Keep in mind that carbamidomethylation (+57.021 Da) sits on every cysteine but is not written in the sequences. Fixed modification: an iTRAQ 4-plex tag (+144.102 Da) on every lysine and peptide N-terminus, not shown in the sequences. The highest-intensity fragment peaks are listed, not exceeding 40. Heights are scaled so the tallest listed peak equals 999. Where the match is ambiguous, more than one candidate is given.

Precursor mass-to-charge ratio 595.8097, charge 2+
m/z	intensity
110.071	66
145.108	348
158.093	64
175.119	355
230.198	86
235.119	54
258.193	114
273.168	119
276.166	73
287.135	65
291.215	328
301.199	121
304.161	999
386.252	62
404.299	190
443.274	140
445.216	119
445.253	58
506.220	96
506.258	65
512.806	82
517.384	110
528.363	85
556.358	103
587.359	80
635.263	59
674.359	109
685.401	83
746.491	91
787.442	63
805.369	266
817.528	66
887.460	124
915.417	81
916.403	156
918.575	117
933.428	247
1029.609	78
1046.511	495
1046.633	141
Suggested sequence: LQGLESDER
Confidence: confident
Modifications: only the fixed ones | Monoisotopic mass: 1189.6061 Da | Precursor mass error: -1.0 ppm | Share of listed intensity explained: 57% | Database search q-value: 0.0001 | Protein match: Peroxiredoxin-4 (Prdx4, O08807) | Protein's organism: Mus musculus | Neutral mass: 1189.605 Da | Peptide ends: one end was not made by the enzyme | Stretches of unproven order: S6-D7
Fragment matches:
- y2, 304.161
- y1, 175.119
- intact tag, 145.108
- y7, 805.369
- y8, 933.428
- y8-NH3, 916.403
- b3, 443.274
- b7, 887.460
- b1, 258.193
- b4, 556.358
- y4, 506.220
- a1, 230.198
- a4, 528.363
- b5, 685.401
- y8-H2O, 915.417
- y2-NH3, 287.135
- y1-NH3, 158.093
- b2, 386.252
- y5, 635.263

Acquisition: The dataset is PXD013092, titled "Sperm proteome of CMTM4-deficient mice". Biological source: Mus musculus. The sample: material: sperm; itraq mix: Cmtm4 knockout and wild type. The proteins were cleaved with trypsin. Analysis was carried out on Q Exactive.